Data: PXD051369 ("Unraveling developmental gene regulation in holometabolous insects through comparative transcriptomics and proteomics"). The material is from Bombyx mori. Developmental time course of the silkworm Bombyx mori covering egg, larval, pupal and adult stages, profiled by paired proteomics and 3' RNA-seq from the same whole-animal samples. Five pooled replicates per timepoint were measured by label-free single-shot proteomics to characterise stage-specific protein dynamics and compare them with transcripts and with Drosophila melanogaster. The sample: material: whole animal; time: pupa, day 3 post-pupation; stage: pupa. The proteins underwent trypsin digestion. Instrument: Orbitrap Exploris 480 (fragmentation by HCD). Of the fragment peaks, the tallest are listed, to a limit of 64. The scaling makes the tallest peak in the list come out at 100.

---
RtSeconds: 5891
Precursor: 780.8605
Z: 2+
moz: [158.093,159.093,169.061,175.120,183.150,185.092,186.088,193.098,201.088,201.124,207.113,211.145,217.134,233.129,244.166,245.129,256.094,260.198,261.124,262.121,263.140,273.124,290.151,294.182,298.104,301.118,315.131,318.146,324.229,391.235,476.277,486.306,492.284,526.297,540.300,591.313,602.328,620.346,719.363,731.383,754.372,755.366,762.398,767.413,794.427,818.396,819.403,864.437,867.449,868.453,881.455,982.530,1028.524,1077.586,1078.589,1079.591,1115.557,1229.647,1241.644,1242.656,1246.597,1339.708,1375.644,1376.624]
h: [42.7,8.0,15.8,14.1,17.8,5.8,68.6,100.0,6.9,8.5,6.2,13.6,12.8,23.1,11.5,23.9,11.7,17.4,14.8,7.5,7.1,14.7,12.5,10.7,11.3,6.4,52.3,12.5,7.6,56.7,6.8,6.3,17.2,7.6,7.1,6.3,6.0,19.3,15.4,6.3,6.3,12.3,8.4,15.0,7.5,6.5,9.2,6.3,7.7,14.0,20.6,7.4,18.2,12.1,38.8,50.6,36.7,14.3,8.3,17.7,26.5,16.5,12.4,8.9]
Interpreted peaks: 294.182: y2 | 391.235: y3 | 492.284: y4 | 620.346: y6 | 767.413: y7 | 881.455: y8 | 1028.524: y9 | 1115.557: y10 | 1246.597: y11 | 1375.644: y12 | 186.088: b2 | 315.131: b3 | 602.328: y6-H2O | 169.061: b2-NH3 | 298.104: b3-NH3 | 158.093: a2
Suggested sequence: NAEMSFNFGATPFK (confidence 99%)
Modifications: none | Monoisotopic mass: 1559.7079 Da | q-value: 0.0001 | Taxon: Bombyx mori | Measured neutral mass: 1559.706 Da | Order not shown by the fragments: N1-A2, G9-A10, F13-K14